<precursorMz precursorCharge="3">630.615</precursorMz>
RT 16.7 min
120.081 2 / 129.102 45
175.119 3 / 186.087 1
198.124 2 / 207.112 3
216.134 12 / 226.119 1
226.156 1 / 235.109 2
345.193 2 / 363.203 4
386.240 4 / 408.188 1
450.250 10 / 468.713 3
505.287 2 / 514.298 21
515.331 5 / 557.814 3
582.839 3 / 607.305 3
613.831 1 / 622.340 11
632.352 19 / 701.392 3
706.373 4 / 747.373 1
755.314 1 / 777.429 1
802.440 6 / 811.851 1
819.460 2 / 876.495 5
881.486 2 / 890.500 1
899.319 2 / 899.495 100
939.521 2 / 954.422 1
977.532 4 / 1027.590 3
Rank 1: (pyro)-QRIEEGEEMREESER, 0.90
PTMs: cyclisation to pyroglutamate on the N-terminus
Calculated mass: 1888.8221 Da
Explained intensity: 3%
Cleavages seen: 4 of 14
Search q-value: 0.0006
Protein's organism: Akkermansia muciniphila
Precursor neutral mass: 1888.823 Da
Ion assignments: 175.119 -> y1, 468.713 -> y7^2+, 755.314 -> y12^2+, 811.851 -> y13^2+, 954.422 -> b8
Probably co-isolated: FSKPTADLVQR/2 at m/z 631.35, with 235.109 -> b2, 363.203 -> b3, 515.331 -> y4, 701.392 -> y6, 747.373 -> b7, 802.440 -> y7, 899.495 -> y8, 1027.590 -> y9

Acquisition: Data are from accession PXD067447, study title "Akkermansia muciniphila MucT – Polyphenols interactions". This sample is of Akkermansia muciniphila ATCC BAA-835 origin. Sample details: strain: MucT (ATCC BAA-835); material: cells; medium: basal medium; treatment: vehicle control; time: 21 h. The digesting enzyme was trypsin. Note that the data were acquired on Orbitrap Exploris 480 with HCD fragmentation.